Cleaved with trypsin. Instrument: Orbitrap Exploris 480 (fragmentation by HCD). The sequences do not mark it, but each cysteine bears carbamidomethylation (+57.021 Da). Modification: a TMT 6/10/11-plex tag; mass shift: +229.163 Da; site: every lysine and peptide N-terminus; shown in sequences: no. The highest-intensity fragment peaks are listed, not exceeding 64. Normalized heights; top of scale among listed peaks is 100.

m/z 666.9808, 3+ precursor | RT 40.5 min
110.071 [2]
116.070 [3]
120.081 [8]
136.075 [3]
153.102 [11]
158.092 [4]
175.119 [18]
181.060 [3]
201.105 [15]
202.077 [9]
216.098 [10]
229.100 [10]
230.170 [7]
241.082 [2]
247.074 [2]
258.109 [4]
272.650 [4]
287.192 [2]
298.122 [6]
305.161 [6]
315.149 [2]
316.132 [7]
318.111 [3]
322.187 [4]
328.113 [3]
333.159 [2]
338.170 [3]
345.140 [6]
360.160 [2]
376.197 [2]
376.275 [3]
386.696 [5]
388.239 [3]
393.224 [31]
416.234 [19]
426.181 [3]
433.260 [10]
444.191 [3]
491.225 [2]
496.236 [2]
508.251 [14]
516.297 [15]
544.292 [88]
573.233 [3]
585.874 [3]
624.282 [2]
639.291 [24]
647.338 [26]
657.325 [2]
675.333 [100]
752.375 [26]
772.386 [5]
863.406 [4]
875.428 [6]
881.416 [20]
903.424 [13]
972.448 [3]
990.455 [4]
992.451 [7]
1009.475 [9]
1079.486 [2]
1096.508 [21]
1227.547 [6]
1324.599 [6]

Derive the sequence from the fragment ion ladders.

The precursor sits at m/z 666.9808 with charge 3+, so the neutral mass is 1997.921 Da.

The y series goes from the C-terminus, and its starting value is water plus a proton (19.018):
y1 175.119: +156.101 = R
y2 322.187: +147.068 = F
y3 393.224: +71.037 = A
y4 508.251: +115.027 = D
y5 639.291: +131.040 = M
y6 752.375: +113.084 = L/I
y7 881.416: +129.041 = E
y8 1009.475: +128.059 = Q
y9 1096.508: +87.033 = S
y10 1227.547: +131.039 = M
y11 1324.599: +97.052 = P
From: last y ion; to: whole peptide (MH+); difference: 674.33 = residues left unassigned

b series, reading in from the N-terminus, initial value a proton (1.007):
b1 287.192: +286.185 = G with the terminal +229.16
b2 416.234: +129.042 = E
b3 544.292: +128.058 = Q
b4 675.333: +131.041 = M
b5 772.386: +97.053 = P
b6 903.424: +131.038 = M
b7 990.455: +87.031 = S

The matched peptide is GEQMPMSQELMDAFR, calculated mass 1997.921 Da. The mass differences alone cannot distinguish L from I.

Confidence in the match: firm
Fragment assignments:
175.119 y1
322.187 y2
393.224 y3
508.251 y4
639.291 y5
752.375 y6
881.416 y7
1009.475 y8
1096.508 y9
1227.547 y10
1324.599 y11
287.192 b1
416.234 b2
544.292 b3
675.333 b4
772.386 b5
903.424 b6
990.455 b7
158.092 y1-NH3
305.161 y2-NH3
376.197 y3-NH3
491.225 y4-NH3
863.406 y7-H2O
992.451 y8-NH3
496.236 y8-H2O++
1079.486 y9-NH3
657.325 b4-H2O
972.448 b7-H2O
388.239 a2
516.297 a3
647.338 a4
875.428 a6
201.105 MP-CO internal
216.098 SQ internal
229.100 MP internal
247.074 MD internal
258.109 EQ internal
298.122 PMS-H2O internal
316.132 PMS internal
318.111 MDA internal
345.140 SQE internal
360.160 LMD internal
444.191 PMSQ internal
573.233 PMSQE internal
120.081 Imm-F
230.170 tag ion